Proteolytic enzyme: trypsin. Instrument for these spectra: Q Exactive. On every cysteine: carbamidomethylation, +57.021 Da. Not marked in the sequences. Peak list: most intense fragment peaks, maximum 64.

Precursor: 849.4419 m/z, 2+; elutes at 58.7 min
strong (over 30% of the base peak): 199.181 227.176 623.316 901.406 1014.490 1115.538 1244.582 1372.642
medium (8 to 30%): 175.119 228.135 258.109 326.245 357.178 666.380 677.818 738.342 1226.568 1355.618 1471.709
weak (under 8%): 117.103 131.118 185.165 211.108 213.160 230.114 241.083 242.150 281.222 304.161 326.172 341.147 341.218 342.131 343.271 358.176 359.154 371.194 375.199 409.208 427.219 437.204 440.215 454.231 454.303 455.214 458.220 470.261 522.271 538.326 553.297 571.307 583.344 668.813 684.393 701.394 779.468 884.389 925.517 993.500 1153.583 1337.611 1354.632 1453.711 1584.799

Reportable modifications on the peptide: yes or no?
No, none.

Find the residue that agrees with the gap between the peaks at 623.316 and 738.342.
For a gap of 115.026, the match is aspartate (D), with residue mass 115.027.

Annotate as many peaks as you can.
y1 +R (175.119), y2 +E (304.161), y3 +A (375.199), y4 +F (522.271), y5 +T (623.316), y6 +D (738.342), y7 +Y (901.406), y8 +I (1014.490), y9 +T (1115.538), y10 +E (1244.582), y11 +Q (1372.642), y12 +V (1471.709), y13 +L (1584.799), b2 +IL (227.176), b3 +V (326.245), b4 +Q (454.303), b5 +E (583.344), b6 +T (684.393), y3-NH3 (358.176), y10-H2O (1226.568), y11-H2O (1354.632), y11-NH3 (1355.618), y11-H2O++ (677.818), b6-H2O (666.380), b7-H2O (779.468), a2 (199.181), internal LV-CO (185.165), internal LV (213.160), internal VQ (228.135), internal QE-CO (230.114), internal QE (258.109), internal QET-H2O (341.147), internal LVQ (341.218), internal VQE (357.178), internal QET (359.154), internal VQET (458.220), internal LVQE (470.261)

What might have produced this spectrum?
ILVQETIYDTFAER
Conf.: 0.99
Not ruled out: none

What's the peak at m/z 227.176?
What appears at m/z 227.176 is b2, namely the first 2 residues (IL), charge 1+.

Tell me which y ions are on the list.
y1, y2, y3, y4, y5, y6, y7, y8, y9, y10, y11, y12 and y13.